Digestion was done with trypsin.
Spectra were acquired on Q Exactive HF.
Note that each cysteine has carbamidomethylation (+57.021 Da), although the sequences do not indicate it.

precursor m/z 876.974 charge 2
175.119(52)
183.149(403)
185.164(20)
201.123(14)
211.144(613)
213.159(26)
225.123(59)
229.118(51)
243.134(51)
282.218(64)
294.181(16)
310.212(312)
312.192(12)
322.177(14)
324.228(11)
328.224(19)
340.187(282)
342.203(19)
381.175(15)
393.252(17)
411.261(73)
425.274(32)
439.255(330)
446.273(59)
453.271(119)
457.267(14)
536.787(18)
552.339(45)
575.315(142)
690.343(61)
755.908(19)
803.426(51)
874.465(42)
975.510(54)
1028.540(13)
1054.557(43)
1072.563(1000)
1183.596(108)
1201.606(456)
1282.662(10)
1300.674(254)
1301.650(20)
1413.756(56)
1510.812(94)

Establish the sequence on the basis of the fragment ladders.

Charge 2+ and m/z 876.974 put the neutral mass of the precursor at 1751.933 Da.

y series (read from the C-terminus; start 19.018, water plus a proton):
y1 175.119: +156.101 = R
y(n) 446.273: +271.154 = a gap that this step does not resolve
y(n) 575.315: +129.042 = E
y(n) 690.343: +115.028 = D
y(n) 803.426: +113.083 = L/I
y(n) 874.465: +71.039 = A
y(n) 975.510: +101.045 = T
y(n) 1072.563: +97.053 = P
y(n) 1201.606: +129.043 = E
y(n) 1300.674: +99.068 = V
y(n) 1413.756: +113.082 = L/I
y(n) 1510.812: +97.056 = P
Final y -> MH+: 242.13 = possibly E + L/I, or K + N (order not shown)

Reading the b ions from the N-terminus, with a proton (1.007) as the start:
b2 243.134: +242.127 = possibly E + L/I, or K + N (order not shown)
b3 340.187: +97.053 = P
b4 453.271: +113.084 = L/I
b5 552.339: +99.068 = V

Together the steps give (242.127 Da)PLVEPTALDE(271.154 Da)R, with each open stretch written as its mass. Mass does not tell L from I, so L stands for either.

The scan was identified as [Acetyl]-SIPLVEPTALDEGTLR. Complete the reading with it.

The gap of 242.127 is [Acetyl]-SI, calculated 242.127.
The gap of 271.154 is GTL, calculated 271.153.
Calculated mass 1751.931 Da; observed 1751.933 Da.

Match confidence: 99%
Interpreted peaks: [(175.119, "y1"), (446.273, "y4"), (575.315, "y5"), (690.343, "y6"), (803.426, "y7"), (874.465, "y8"), (975.510, "y9"), (1072.563, "y10"), (536.787, "y10^2"), (1201.606, "y11"), (1300.674, "y12"), (1413.756, "y13"), (1510.812, "y14"), (755.908, "y14^2"), (243.134, "b2"), (340.187, "b3"), (453.271, "b4"), (552.339, "b5"), (1054.557, "y10-H2O"), (1183.596, "y11-H2O"), (1282.662, "y12-H2O"), (225.123, "b2-H2O"), (322.177, "b3-H2O"), (312.192, "a3"), (425.274, "a4"), (183.149, "internal-IP-CO"), (185.164, "internal-LV-CO"), (201.123, "internal-VE-CO"), (211.144, "internal-IP"), (213.159, "internal-LV"), (229.118, "internal-VE"), (310.212, "internal-PLV"), (324.228, "internal-IPL"), (342.203, "internal-LVE"), (439.255, "internal-PLVE")]